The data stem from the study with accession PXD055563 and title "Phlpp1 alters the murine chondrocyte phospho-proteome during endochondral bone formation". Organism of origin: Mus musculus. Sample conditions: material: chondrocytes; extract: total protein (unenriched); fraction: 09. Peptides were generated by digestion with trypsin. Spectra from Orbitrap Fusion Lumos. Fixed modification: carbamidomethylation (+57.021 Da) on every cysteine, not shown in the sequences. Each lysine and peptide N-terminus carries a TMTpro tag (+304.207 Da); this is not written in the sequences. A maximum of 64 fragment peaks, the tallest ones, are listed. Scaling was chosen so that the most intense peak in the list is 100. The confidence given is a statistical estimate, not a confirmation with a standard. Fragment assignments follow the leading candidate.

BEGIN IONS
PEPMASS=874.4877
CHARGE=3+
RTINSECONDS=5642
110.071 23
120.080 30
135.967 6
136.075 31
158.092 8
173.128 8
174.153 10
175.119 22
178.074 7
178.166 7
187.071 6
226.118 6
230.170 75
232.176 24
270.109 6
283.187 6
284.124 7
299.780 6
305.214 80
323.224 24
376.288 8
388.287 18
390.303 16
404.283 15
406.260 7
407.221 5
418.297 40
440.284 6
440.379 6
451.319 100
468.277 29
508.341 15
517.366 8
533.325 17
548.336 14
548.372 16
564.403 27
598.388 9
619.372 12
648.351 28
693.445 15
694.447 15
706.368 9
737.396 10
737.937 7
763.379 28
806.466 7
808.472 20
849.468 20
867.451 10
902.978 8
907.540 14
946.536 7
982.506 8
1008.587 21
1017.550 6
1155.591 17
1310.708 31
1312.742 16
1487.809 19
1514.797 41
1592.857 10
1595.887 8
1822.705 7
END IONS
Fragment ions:
y1 +K: 451.319
y2 +L: 564.403
y3 +E: 693.445
y4 +D: 808.472
y5 +V: 907.540
y6 +T: 1008.587
b1 +I: 418.297
b2 +D: 533.325
b3 +D: 648.351
b4 +D: 763.379
b6 +KD: 1310.708
b8 +GF: 1514.797
a1: 390.303
immonium F: 120.080
intact tag: 305.214
Candidate sequences: {"IDDDKDGFVTVDELK": 0.99}
Calculated monoisotopic mass: 2620.4417 Da | Precursor error: -0.2 ppm | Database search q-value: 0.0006 | From protein: Calumenin (Calu, O35887) | Protein's organism: Mus musculus | Residues the ladder does not order: K5-D6, G7-F8